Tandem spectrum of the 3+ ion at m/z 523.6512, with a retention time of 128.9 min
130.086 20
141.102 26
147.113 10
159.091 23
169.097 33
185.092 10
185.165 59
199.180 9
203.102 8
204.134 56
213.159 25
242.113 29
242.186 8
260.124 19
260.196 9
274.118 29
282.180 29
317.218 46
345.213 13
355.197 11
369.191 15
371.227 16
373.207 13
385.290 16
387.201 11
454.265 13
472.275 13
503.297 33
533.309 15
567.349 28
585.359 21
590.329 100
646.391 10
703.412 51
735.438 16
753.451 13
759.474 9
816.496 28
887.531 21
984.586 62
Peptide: not identified

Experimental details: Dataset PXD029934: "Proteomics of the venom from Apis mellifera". Sample source (organism): Apis mellifera. Crude venom squeezed from glands and reservoirs into water; reduced, alkylated, trypsin-digested, desalted on C18; nano-LC on Acclaim PepMap C18 (123 min gradient) with Q Exactive HF-X, label-free data-dependent acquisition. The sample: material: crude venom. Cleaved with trypsin. MS used: Q Exactive HF-X.